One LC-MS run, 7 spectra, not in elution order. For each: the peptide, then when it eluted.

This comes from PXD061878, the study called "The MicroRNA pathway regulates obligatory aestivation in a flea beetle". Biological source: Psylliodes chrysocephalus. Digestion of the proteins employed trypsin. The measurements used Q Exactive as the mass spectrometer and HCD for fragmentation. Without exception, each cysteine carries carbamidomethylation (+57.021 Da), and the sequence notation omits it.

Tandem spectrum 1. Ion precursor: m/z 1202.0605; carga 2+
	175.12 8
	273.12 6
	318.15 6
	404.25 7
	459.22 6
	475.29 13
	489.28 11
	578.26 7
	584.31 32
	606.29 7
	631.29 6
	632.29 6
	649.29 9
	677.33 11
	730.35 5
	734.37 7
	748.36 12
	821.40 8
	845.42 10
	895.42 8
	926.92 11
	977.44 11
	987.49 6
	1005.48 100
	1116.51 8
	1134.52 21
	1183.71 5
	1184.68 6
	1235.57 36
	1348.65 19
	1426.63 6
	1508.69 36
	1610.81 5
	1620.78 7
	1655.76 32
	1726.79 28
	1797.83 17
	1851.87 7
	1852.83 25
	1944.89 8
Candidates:
1) VSSGQFAAFCLTEPSSGSDAGSIK - near certain, 99%
Peak annotations:
* 1005.48 = y11
* 1508.69 = y15
* 1235.57 = y13
* 1655.76 = y16
* 1726.79 = b17
* 1134.52 = y12
* 1348.65 = y14
* 1797.83 = y18
* 475.29 = y5
* 748.36 = b8
* 677.33 = b7
* 1944.89 = y19
* 821.40 = y9
* 895.42 = b9
* 1116.51 = y12-H2O
* 734.37 = y8
* 606.29 = b6
* 404.25 = y4
* 273.12 = int. SGQ
* 459.22 = b5
* 987.49 = y11-H2O
* 730.35 = b8-H2O
Retention time: 55.8 min

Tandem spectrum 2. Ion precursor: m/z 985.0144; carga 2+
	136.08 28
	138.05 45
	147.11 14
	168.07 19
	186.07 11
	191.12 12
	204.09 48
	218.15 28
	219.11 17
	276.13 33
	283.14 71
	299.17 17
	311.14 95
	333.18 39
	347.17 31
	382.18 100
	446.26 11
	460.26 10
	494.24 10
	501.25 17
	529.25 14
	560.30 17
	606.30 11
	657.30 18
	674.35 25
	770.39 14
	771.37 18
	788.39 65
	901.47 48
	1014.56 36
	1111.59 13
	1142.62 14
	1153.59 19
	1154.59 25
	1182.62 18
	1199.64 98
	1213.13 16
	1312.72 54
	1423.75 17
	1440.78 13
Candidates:
1) YFAFQLGQLINNNIDAK - near certain, 99%
Peak annotations:
* 382.18 = b3
* 1199.64 = y11
* 311.14 = b2
* 283.14 = a2
* 788.39 = y7
* 1312.72 = y12
* 901.47 = y8
* 333.18 = y3
* 1014.56 = y9
* 276.13 = int. FQ
* 347.17 = int. AFQ
* 136.08 = imm. Y
* 218.15 = y2
* 674.35 = y6
* 771.37 = y7-NH3
* 657.30 = b5
* 1182.62 = y11-NH3
* 1423.75 = y13-NH3
* 560.30 = y5
* 219.11 = int. FA
* 501.25 = a4
* 299.17 = int. QLG
* 147.11 = y1
* 529.25 = b4
* 770.39 = b6
* 1142.62 = y10
* 1440.78 = y13
* 191.12 = int. FA-CO
* 446.26 = y4
* 460.26 = int. AFQL
* 494.24 = int. FAFQ
Retention time: 75.5 min

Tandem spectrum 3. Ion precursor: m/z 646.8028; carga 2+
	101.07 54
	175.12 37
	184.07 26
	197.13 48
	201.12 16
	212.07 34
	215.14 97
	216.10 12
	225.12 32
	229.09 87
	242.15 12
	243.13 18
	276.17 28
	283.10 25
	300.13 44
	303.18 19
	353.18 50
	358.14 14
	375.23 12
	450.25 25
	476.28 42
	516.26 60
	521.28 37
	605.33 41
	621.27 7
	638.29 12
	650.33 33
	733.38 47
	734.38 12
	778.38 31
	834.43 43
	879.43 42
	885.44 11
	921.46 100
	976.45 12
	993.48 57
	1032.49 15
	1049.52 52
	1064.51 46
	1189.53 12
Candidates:
1) NNANTQEAFQR - near certain, 99%
Peak annotations:
* 229.09 = b2
* 993.48 = y8
* 101.07 = imm. Q
* 1064.51 = y9
* 300.13 = b3
* 879.43 = y7
* 175.12 = y1
* 521.28 = y4
* 212.07 = b2-NH3
* 650.33 = y5
* 778.38 = y6
* 450.25 = y3
* 283.10 = b3-NH3
* 303.18 = y2
* 976.45 = y8-NH3
* 638.29 = precursor-NH3^2
Another precursor seems to contribute: EIQSTQETVTR (2+), giving b2 243.13, y2 276.17, y3 375.23, y4 476.28, y5 605.33, y6 733.38, y7 834.43, y8 921.46, y9 1049.52
Retention time: 16.0 min

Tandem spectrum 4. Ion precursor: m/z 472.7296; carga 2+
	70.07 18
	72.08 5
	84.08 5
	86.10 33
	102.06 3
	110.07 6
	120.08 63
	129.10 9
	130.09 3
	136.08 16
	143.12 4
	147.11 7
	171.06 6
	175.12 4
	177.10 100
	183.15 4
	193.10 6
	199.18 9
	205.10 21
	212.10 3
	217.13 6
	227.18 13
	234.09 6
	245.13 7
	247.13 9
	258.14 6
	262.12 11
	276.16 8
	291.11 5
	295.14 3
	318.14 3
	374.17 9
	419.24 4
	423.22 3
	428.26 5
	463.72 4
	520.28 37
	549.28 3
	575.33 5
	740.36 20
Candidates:
1) GFGYPFEK - near certain, 99%
Peak annotations:
* 177.10 = a2
* 120.08 = imm. F
* 520.28 = y4
* 205.10 = b2
* 740.36 = y6
* 70.07 = imm. P
* 136.08 = imm. Y
* 262.12 = b3
* 374.17 = int. PFE
* 129.10 = y1-H2O
* 276.16 = y2
* 147.11 = y1
* 245.13 = int. PF
* 217.13 = int. PF-CO
* 258.14 = y2-H2O
* 84.08 = imm. K-NH3
* 463.72 = precursor-H2O^2
* 318.14 = int. GYP
* 423.22 = y3
* 102.06 = imm. E
* 130.09 = y1-NH3
Retention time: 37.8 min

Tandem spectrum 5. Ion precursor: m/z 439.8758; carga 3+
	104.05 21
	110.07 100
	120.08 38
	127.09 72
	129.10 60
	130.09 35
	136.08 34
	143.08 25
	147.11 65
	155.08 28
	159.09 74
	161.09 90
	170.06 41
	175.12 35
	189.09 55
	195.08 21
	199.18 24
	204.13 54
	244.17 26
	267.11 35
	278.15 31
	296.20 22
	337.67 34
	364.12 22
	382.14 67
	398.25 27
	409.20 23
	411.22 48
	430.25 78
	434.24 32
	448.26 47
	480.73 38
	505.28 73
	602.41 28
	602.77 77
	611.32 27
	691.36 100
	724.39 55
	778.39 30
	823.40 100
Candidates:
1) IDEHPDYPFGK - near certain, 99%
Peak annotations:
* 110.07 = imm. H
* 823.40 = y7
* 602.77 = y10^2
* 382.14 = int. DEH
* 147.11 = y1
* 129.10 = y1-H2O
* 204.13 = y2
* 448.26 = y4
* 480.73 = y8^2
* 120.08 = imm. F
* 130.09 = y1-NH3
* 136.08 = imm. Y
* 611.32 = y5
Another precursor seems to contribute: TSWAGVMK (2+), giving b2 189.09, y2 278.15, y4 434.24, y5 505.28, y6 691.36, y7 778.39
Retention time: 26.8 min

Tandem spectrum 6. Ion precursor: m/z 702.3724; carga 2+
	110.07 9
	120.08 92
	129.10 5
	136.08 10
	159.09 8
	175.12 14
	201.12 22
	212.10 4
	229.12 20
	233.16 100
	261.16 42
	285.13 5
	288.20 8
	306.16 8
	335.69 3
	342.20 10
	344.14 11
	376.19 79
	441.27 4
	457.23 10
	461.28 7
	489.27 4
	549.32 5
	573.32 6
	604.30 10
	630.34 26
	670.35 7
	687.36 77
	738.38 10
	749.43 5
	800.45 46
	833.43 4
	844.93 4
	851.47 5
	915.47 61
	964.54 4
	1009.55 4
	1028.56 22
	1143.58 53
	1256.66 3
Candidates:
1) FLDIDLGPNIMR - near certain, 99%
Peak annotations:
* 233.16 = a2
* 120.08 = imm. F
* 376.19 = b3
* 687.36 = y6
* 915.47 = y8
* 1143.58 = y10
* 800.45 = y7
* 261.16 = b2
* 630.34 = y5
* 201.12 = int. LD-CO
* 1028.56 = y9
* 229.12 = int. LD
* 175.12 = y1
* 344.14 = int. DID
* 342.20 = int. LDI
* 604.30 = b5
* 457.23 = int. LDID
* 306.16 = y2
* 461.28 = a4
* 489.27 = b4
* 212.10 = int. PN
* 1256.66 = y11
Retention time: 72.8 min

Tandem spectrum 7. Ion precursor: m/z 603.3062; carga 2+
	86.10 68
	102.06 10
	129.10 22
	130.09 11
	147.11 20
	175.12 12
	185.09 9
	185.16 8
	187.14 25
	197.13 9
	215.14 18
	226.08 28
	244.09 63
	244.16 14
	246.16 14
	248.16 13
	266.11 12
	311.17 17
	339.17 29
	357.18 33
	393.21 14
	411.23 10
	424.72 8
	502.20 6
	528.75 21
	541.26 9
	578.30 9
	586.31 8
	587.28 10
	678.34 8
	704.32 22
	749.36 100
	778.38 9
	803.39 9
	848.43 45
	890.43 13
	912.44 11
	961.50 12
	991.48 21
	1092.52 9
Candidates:
1) ITTSVYGSYSK - near certain, 99%
Peak annotations:
* 86.10 = imm. L/I
* 187.14 = a2
* 704.32 = y6
* 129.10 = y1-H2O
* 991.48 = y9
* 147.11 = y1
* 215.14 = b2
* 890.43 = y8
* 130.09 = y1-NH3
* 803.39 = y7
* 541.26 = y5
* 197.13 = b2-H2O
* 1092.52 = y10
Another precursor seems to contribute: ENLVGNCGITK (2+), giving b2 244.09, y2 248.16, b3 357.18, y5 578.30, y7 749.36, y8 848.43
Retention time: 23.0 min